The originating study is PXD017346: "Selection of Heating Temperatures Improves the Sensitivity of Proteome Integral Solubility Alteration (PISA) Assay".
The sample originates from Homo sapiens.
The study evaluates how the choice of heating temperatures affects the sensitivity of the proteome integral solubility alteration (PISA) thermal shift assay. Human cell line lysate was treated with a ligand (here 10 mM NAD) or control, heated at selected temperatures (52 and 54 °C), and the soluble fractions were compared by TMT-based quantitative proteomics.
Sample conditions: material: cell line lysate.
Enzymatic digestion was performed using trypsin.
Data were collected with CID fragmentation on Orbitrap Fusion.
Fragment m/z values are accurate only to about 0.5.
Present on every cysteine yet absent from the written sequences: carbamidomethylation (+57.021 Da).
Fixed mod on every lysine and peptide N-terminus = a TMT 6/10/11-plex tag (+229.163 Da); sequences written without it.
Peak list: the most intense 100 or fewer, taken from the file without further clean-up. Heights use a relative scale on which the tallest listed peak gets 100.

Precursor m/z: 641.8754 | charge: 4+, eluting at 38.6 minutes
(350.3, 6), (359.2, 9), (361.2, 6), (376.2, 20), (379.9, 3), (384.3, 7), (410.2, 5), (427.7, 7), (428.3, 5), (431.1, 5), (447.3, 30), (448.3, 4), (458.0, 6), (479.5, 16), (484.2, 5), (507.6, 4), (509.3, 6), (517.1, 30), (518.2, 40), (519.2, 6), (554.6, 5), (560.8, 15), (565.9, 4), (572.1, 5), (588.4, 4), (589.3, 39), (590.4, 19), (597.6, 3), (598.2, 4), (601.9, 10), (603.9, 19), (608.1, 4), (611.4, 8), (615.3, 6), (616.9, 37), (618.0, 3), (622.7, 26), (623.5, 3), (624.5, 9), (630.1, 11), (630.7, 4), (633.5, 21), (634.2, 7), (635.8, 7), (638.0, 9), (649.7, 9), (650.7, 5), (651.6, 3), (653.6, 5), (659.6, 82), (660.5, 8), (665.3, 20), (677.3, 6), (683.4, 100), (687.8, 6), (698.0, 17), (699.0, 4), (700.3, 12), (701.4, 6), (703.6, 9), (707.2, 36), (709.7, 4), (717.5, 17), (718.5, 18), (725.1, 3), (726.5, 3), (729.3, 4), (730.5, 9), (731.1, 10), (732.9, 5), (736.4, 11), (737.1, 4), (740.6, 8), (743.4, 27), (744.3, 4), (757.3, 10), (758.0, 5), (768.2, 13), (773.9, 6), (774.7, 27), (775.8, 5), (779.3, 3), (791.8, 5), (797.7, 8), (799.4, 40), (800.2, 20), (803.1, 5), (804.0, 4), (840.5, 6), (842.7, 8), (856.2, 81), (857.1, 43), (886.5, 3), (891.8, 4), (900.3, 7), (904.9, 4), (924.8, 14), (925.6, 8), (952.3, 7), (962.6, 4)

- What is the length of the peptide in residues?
  Its length is 19 residues.

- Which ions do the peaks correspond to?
  359.2 (y5^2+ or y1-NH3); 376.2 (y1); 447.3 (y2); 448.3 (y2 isotope); 479.5 (y11^3+); 518.2 (y3); 519.2 (y3 isotope); 589.3 (y4); 590.4 (y4 isotope); 616.9 (b14^3+); 630.1 (b9^2+); 659.6 (b15^3+); 698.0 (y17^3+); 700.3 (b4); 701.4 (b4 isotope); 717.5 (y5); 718.5 (y11^2+); 743.4 (b11^2+); 799.4 (b12^2+); 856.2 (b13^2+)

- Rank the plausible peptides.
  DELLSARDEILLLHQAAAK (prob. 0.99)

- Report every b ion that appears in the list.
  b4, b9, b11, b12, b13, b14 and b15.

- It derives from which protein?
  Sarcolemmal membrane-associated protein (SLMAP, Q14BN4), residues 575 to 593.